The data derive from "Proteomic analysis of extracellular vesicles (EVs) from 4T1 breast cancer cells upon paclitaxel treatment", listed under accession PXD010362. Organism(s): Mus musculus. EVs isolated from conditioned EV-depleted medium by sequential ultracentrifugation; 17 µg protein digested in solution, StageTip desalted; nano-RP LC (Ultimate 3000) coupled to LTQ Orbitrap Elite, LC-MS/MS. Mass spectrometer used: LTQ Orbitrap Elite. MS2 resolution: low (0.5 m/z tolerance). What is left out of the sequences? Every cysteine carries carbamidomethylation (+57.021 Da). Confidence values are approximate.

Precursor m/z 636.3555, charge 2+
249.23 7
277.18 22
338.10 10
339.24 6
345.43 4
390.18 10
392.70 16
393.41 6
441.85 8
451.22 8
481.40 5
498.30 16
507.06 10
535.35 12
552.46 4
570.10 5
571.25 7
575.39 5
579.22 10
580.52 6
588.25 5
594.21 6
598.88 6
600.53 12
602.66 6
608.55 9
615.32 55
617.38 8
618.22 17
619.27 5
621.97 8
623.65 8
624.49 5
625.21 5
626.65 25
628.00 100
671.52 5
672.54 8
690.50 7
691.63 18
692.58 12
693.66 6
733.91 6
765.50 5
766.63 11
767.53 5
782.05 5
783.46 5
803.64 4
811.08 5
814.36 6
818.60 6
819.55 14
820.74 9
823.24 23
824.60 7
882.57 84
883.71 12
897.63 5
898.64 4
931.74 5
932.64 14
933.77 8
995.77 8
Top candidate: IHSRKM[Oxidation]NLTR
Chance of being right: 0.45
Not ruled out: IYIPLPEEAAR (0.10)
The fragments do not clearly separate these candidates.
Measured neutral mass: 1270.696 Da
Peaks accounted for for the leading candidate: {"338.10": "b3"}